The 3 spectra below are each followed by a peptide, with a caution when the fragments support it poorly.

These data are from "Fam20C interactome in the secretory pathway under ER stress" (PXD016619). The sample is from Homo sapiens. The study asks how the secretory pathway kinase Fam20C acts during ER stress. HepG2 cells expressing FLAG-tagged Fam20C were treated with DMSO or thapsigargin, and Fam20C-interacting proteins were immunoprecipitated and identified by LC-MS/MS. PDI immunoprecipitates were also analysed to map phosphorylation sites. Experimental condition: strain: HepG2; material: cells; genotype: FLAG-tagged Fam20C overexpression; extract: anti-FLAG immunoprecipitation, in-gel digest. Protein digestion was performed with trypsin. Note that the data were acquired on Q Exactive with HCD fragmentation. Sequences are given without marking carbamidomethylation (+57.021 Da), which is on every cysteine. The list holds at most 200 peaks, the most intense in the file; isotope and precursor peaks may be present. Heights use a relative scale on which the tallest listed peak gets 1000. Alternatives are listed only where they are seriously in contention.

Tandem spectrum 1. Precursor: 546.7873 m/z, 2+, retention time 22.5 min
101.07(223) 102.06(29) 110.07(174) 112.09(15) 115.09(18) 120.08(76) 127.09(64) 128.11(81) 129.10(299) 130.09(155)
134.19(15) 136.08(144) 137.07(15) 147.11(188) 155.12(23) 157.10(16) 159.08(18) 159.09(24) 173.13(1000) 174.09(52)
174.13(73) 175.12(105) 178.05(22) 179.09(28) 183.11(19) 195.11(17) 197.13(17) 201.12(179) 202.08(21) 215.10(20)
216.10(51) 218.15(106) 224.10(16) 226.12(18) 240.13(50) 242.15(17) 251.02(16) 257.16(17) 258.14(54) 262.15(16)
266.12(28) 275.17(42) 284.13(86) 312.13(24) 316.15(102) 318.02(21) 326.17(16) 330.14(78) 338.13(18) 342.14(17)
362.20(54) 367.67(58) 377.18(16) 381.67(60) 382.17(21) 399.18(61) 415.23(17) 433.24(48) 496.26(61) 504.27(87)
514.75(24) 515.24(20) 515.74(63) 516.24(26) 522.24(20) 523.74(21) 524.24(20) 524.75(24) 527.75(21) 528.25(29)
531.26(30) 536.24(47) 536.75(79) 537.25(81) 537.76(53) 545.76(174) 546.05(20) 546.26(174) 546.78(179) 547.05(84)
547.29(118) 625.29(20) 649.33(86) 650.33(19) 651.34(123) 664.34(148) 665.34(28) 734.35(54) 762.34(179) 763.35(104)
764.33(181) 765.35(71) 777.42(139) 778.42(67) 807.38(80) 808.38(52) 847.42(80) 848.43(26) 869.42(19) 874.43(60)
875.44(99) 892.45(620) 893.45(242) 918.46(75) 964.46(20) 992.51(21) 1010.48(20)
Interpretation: no peptide assigned
Measured neutral mass: 1091.560 Da

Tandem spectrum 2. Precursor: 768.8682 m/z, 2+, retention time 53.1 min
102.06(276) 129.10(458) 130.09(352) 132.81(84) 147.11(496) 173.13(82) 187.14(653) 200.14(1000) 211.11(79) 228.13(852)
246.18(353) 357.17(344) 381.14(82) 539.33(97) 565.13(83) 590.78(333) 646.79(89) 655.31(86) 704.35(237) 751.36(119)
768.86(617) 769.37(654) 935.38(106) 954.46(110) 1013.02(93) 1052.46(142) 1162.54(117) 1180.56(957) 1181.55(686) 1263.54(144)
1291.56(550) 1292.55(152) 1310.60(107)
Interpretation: NLEPEWAAAASEVK with a sodium ion in place of a proton (+21.982 Da) (unlocalised), probability 0.40
Measured neutral mass: 1535.722 Da
Peak annotations: 147.11: y(1), 246.18: y(2), 954.46: y(9), 1180.56: y(11), 590.78: y(11)^2+, 655.31: y(12)^2+, 228.13: b(2), 357.17: b(3), 1291.56: b(12), 129.10: y(1)-H2O, 130.09: y(1)-NH3, 751.36: y(8)-NH3, 1162.54: y(11)-H2O, 646.79: y(12)-NH3^2+, 211.11: b(2)-NH3, 200.14: a(2), 768.86: parent^2+, 102.06: immonium E, 769.37: parent^2+ isotope, 1181.55: y(11) isotope, 1292.55: b(12) isotope

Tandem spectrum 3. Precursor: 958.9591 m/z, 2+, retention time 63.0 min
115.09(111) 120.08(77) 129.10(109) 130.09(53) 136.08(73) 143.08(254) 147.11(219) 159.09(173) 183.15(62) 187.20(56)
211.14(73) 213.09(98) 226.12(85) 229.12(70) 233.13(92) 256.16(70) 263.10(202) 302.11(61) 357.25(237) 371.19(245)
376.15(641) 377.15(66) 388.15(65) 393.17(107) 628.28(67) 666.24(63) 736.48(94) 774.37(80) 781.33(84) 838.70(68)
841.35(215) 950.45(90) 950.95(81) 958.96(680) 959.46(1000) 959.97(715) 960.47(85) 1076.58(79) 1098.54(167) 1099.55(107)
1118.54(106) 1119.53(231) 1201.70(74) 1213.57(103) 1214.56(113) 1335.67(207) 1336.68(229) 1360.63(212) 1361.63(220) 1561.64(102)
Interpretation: AAIDWFDGKEFSGNPIK, carrying a sodium ion in place of a proton (+21.982 Da) at an undetermined site, probability 0.90
Source protein: RNA-binding protein FUS (FUS, P35637)
Species: Homo sapiens
Measured neutral mass: 1915.904 Da
Peak annotations: 147.11: y(1), 357.25: y(3), 1076.58: y(10), 1213.57: y(11), 1360.63: y(12), 143.08: b(2), 256.16: b(3), 371.19: b(4), 841.35: b(7), 129.10: y(1)-H2O, 130.09: y(1)-NH3, 115.09: a(2), 950.45: parent-NH3^2+, 958.96: parent^2+, 120.08: immonium F, 159.09: immonium W, 959.46: parent^2+ isotope, 959.97: parent^2+ 2nd isotope, 960.47: parent^2+ 3rd isotope, 1214.56: y(11) isotope, 1361.63: y(12) isotope